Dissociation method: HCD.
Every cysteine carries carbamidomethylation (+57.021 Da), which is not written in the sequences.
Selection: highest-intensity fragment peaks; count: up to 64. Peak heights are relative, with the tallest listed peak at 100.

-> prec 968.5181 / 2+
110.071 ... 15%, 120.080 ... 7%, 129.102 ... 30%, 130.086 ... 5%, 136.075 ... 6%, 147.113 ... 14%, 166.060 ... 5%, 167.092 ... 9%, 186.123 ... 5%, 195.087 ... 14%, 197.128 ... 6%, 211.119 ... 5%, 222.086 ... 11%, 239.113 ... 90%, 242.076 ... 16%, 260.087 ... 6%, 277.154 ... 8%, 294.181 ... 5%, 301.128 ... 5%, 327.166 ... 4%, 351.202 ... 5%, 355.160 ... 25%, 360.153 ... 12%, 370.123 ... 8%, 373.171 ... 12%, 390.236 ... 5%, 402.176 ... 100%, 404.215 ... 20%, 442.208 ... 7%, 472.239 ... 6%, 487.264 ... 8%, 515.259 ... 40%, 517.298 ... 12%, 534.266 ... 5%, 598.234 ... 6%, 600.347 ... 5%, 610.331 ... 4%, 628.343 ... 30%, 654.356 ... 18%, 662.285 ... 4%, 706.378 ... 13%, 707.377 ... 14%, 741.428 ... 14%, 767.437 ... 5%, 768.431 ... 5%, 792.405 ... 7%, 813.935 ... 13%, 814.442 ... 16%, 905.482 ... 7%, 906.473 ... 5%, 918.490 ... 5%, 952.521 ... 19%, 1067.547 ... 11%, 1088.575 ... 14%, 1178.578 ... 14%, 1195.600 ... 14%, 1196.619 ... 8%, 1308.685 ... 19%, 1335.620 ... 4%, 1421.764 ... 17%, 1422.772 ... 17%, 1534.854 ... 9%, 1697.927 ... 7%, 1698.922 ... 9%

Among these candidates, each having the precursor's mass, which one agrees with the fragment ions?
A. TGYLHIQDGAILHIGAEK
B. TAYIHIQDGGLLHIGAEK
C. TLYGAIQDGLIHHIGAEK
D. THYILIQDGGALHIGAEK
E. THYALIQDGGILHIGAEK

Answer: D, THYILIQDGGALHIGAEK. Matched b and y ions stand at 5 for A, 5 for B, 4 for C, 17 for D and 9 for E.

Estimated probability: 99%
Annotated peaks: 402.176 is b_3 | 239.113 is b_2 | 515.259 is b_4 | 628.343 is b_5 | 129.102 is y_1-18 | 404.215 is y_4 | 1308.685 is y_13 | 952.521 is y_10 | 654.356 is y_6 | 1422.772 is y_14 13C | 1421.764 is y_14 | 110.071 is H immonium | 147.113 is y_1 | 1195.600 is y_12 | 741.428 is b_6 | 1178.578 is y_12-17 | 517.298 is y_5 | 1067.547 is y_11 | 1534.854 is y_15 | 1698.922 is y_16 13C | 277.154 is int YI | 487.264 is a_4 | 1697.927 is y_16 | 136.075 is Y immonium | 767.437 is y_7 | 130.086 is y_1-17 | 390.236 is int YIL | 301.128 is int HY | 600.347 is a_5 | 211.119 is a_2 | 610.331 is b_5-18